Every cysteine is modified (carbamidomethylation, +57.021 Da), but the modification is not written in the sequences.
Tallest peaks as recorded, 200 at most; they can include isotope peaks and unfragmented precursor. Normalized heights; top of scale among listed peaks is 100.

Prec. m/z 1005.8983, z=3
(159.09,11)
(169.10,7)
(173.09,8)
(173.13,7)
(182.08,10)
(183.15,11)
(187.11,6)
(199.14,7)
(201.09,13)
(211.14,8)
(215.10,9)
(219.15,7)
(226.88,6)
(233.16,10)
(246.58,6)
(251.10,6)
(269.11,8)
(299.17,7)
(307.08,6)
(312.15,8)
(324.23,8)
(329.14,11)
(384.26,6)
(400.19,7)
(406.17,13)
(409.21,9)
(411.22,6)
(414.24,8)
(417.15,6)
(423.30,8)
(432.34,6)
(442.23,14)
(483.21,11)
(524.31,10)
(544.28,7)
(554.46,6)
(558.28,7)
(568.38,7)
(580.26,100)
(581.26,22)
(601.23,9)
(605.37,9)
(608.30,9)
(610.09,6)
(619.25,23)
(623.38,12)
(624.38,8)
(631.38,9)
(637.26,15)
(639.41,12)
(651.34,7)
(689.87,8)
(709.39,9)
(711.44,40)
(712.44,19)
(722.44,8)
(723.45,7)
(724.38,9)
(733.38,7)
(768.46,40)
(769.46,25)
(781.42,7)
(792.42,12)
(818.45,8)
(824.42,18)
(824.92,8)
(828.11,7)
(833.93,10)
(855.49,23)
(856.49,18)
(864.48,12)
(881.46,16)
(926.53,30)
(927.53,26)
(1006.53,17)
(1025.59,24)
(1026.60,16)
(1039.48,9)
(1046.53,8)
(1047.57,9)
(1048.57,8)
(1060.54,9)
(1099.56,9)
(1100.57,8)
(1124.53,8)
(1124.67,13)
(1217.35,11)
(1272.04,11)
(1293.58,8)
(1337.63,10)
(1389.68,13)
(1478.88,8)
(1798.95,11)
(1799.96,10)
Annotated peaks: 711.44: y7 | 768.46: y8 | 926.53: y10 | 927.53: y10 iso1 | 769.46: y8 iso1 | 1025.59: y11 | 855.49: y9 | 712.44: y7 iso1 | 824.42: b16-H2O++ | 856.49: y9 iso1 | 1026.60: y11 iso1 | 201.09: b2 | 1124.67: y12 | 623.38: b6 | 524.31: b5 | 605.37: b6-H2O | 423.30: internal PILV | 173.09: a2 | 722.44: b7 | 624.38: b6 iso1 | 824.92: b16-H2O++ iso1 | 324.23: internal PIL | 723.45: b7 iso1 | 411.22: b4
Leading candidate: EAPILVVAPHSSYVDSILVVASGPPSIVAK
ID confidence: probable, 90%
Molecular formula: C139H227N33O41 | Theoretical neutral mass: 3014.6692 Da | Precursor error: +1.3 ppm | Share of listed intensity explained: 35% | Source protein: Lysophosphatidylcholine acyltransferase (LPCAT, Q0KHU5) | Residues: 149-178 | Organism: Drosophila melanogaster

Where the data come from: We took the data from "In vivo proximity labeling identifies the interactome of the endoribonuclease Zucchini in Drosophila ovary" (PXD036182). The sample analysed here came from Drosophila melanogaster. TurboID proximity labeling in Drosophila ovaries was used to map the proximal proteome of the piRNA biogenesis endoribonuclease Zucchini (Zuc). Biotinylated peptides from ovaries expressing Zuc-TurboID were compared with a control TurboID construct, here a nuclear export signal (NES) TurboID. The sample: material: ovary; extract: streptavidin-enriched biotinylated peptides. The sample was digested using trypsin. Acquisition: HCD on Orbitrap Eclipse.